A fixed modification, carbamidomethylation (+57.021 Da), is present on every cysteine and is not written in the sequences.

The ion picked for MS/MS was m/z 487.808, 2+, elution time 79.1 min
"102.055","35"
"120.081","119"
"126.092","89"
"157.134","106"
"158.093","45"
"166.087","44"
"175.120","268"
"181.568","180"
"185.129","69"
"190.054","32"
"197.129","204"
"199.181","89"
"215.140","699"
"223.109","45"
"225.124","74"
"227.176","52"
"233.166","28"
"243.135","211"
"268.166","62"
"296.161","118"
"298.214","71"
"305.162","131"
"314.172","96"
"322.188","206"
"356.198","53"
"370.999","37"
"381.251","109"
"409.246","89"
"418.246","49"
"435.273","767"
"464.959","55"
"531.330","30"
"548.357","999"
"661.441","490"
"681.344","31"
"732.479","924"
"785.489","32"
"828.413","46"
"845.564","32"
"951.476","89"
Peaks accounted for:
175.120 → y1
322.188 → y2
435.273 → y3
548.357 → y4
661.441 → y5
732.479 → y6
845.564 → y7
243.135 → b2
314.172 → b3
158.093 → y1-NH3
305.162 → y2-NH3
418.246 → y3-NH3
531.330 → y4-NH3
225.124 → b2-H2O
296.161 → b3-H2O
409.246 → b4-H2O
102.055 → a1
215.140 → a2
157.134 → int(LA-CO)
185.129 → int(LA)
199.181 → int(LI-CO)
227.176 → int(LI)
298.214 → int(LAL)
120.081 → immonium F
Interpretation: ELALIIFR
Reliability: 99%
Modified residues: none
Molecular formula: C47H79N11O11
Calculated monoisotopic mass: 973.5961 Da
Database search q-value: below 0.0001
Precursor neutral mass: 973.601 Da
Order taken from the database: none

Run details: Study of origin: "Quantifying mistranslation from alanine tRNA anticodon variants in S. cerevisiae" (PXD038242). Sample origin: Saccharomyces cerevisiae. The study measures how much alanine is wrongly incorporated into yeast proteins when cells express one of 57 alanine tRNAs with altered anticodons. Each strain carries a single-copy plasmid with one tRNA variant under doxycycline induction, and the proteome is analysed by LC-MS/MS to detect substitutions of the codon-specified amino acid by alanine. The sample: material: cells; medium: medium lacking leucine and uracil. Protein digestion was performed with trypsin. Acquisition details: instrument Orbitrap Eclipse, fragmentation HCD.